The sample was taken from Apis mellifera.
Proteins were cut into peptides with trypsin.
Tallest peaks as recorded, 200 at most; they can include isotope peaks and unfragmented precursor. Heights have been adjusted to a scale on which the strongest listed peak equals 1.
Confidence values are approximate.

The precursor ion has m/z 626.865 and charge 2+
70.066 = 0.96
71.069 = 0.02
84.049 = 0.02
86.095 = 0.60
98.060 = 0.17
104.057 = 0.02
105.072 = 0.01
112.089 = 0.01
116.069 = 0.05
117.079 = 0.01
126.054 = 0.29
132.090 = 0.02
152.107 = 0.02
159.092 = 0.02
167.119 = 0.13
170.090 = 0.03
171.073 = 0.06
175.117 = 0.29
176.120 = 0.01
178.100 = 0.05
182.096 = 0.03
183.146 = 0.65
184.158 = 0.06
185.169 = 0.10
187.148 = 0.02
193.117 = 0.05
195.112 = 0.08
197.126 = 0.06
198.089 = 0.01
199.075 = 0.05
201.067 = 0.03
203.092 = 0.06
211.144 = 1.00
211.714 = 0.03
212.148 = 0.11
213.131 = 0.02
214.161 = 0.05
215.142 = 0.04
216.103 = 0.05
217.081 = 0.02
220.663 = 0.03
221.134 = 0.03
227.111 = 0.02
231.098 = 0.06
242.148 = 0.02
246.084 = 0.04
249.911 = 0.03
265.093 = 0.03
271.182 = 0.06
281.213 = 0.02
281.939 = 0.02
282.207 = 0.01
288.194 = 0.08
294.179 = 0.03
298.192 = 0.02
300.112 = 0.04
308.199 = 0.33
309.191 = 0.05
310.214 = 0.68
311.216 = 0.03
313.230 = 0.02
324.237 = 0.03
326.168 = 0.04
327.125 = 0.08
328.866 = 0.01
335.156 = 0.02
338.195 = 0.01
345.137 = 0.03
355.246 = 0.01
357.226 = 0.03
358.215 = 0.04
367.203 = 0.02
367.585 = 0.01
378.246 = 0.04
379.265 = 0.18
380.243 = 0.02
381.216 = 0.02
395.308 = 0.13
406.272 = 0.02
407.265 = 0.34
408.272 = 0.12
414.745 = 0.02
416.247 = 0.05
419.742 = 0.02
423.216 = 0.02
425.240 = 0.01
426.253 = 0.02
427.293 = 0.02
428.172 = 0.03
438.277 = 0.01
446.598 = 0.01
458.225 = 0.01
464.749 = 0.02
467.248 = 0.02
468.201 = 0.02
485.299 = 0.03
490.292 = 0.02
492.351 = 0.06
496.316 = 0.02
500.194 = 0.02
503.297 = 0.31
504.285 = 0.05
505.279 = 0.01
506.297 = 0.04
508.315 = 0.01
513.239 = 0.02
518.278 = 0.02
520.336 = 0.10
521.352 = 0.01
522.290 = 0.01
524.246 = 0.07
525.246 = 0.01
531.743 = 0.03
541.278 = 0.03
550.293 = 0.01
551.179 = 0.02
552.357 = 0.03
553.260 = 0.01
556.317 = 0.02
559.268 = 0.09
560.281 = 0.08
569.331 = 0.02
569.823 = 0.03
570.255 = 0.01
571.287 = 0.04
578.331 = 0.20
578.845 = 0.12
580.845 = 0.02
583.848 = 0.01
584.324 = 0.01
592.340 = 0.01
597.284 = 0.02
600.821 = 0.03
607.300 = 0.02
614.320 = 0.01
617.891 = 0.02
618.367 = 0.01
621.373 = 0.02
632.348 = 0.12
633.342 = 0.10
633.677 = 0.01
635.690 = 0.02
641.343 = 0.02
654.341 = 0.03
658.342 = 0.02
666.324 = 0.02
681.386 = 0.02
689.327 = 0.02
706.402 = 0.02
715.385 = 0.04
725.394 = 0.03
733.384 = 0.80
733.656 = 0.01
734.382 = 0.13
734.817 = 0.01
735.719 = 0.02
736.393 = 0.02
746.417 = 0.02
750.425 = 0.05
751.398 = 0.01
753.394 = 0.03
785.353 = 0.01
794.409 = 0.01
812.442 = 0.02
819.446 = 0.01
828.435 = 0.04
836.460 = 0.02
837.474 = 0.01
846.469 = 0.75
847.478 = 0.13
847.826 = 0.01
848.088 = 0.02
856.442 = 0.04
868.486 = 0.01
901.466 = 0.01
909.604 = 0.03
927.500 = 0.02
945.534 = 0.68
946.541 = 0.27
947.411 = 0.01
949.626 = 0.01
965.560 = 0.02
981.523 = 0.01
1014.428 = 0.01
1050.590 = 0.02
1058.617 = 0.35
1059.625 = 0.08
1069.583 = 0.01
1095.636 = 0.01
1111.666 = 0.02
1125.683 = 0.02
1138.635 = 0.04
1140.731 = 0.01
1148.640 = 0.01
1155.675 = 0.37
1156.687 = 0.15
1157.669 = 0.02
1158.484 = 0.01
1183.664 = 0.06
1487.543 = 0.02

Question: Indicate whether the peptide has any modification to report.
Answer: No modifications to list.

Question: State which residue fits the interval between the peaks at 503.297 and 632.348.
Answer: A gap of 129.051 fits glutamate (E), residue mass 129.043.

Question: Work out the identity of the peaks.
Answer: y1 = 175.117, y2 = 288.194, y3 = 416.247, y4 = 503.297, y5 = 632.348, y6 = 733.384, y6^2+ = 367.203, y7 = 846.469, y8 = 945.534, y9 = 1058.617, y10 = 1155.675, y10^2+ = 578.331, b2 = 195.112, b3 = 308.199, b4 = 407.265, b5 = 520.336, b6 = 621.373, b7 = 750.425, b8 = 837.474, b9 = 965.560, y2-NH3 = 271.182, y4-H2O = 485.299, y5-H2O = 614.320, y6-H2O = 715.385, y7-H2O = 828.435, y7-H2O^2+ = 414.745, y8-H2O = 927.500, y8-NH3^2+ = 464.749, y10-NH3 = 1138.635, y10-H2O^2+ = 569.331, y10-NH3^2+ = 569.823, b8-H2O = 819.446, a2 = 167.119, a4 = 379.265, a5 = 492.351, prec-NH3^2+ = 618.367, PL-CO internal = 183.146, IT-H2O internal = 197.126, PL internal = 211.144, IT internal = 215.142, ES internal = 217.081, TE internal = 231.098, QI internal = 242.148, PLV internal = 310.214, ESQ-H2O internal = 327.125, ESQ internal = 345.137, LVIT internal = 427.293, ESQI internal = 458.225, Imm-P = 70.066, Imm-L/I = 86.095, Imm-R-NH3 = 112.089, Imm-P isotope = 71.069, y1 isotope = 176.120, PL internal isotope = 212.148, PLV internal isotope = 311.216, b4 isotope = 408.272, y5 isotope = 633.342, y6 isotope = 734.382, y7 isotope = 847.478, y8 isotope = 946.541, y9 isotope = 1059.625, y10 isotope = 1156.687

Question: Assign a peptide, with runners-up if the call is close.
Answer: PPLVITESQIR
Match confidence: very strong

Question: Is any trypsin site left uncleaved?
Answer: Zero.

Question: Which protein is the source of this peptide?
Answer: Ornithine aminotransferase, mitochondrial (410582, A0A7M7IW91), residues 464 to 474.

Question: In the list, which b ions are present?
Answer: b2, b3, b4, b5, b6, b7, b8 and b9.